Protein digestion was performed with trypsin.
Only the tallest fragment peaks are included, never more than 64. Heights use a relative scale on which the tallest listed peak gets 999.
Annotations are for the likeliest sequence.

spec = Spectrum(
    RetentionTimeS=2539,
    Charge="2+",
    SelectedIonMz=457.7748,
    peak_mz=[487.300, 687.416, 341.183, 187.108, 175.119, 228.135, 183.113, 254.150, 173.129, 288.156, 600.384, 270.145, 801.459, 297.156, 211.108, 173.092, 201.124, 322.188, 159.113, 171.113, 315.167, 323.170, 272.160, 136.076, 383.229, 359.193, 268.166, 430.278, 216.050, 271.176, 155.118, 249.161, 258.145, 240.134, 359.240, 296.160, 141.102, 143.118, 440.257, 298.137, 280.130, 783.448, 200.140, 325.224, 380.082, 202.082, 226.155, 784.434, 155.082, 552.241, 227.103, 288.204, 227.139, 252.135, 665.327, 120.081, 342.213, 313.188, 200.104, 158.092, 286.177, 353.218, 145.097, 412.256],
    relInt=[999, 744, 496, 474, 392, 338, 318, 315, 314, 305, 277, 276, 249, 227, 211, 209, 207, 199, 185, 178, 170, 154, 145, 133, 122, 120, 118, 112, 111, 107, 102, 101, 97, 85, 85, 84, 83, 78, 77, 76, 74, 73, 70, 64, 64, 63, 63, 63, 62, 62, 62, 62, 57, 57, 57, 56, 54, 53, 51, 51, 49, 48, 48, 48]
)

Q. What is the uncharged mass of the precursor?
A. In daltons, 913.535, from (m/z − 1.00728) × 2.

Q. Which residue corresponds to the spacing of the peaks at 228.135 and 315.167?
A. The gap equals 87.032 and corresponds to serine (S), which has a residue mass of 87.032.

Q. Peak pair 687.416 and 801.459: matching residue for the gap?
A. The spacing of 114.043 matches asparagine (N), whose residue mass is 114.043.

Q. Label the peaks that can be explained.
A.
143.118: int LG-CO
158.092: y(1)-NH3
171.113: int LG
173.129: int SL-CO
175.119: y(1)
183.113: int SL-H2O
200.104: int GAA
200.140: a(2)
201.124: int SL
202.082: int NS
211.108: b(2)-NH3
228.135: b(2)
240.134: int SLG-H2O
258.145: int SLG
271.176: y(2)-NH3
288.204: y(2)
297.156: b(3)-H2O
298.137: b(3)-NH3
313.188: int LGAA
315.167: b(3)
342.213: y(3)-NH3
359.240: y(3)
430.278: y(4)
487.300: y(5)
600.384: y(6)
687.416: y(7)
783.448: y(8)-H2O
784.434: y(8)-NH3
801.459: y(8)

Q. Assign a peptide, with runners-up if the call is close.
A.
  LNSLGAAIR: high, 99%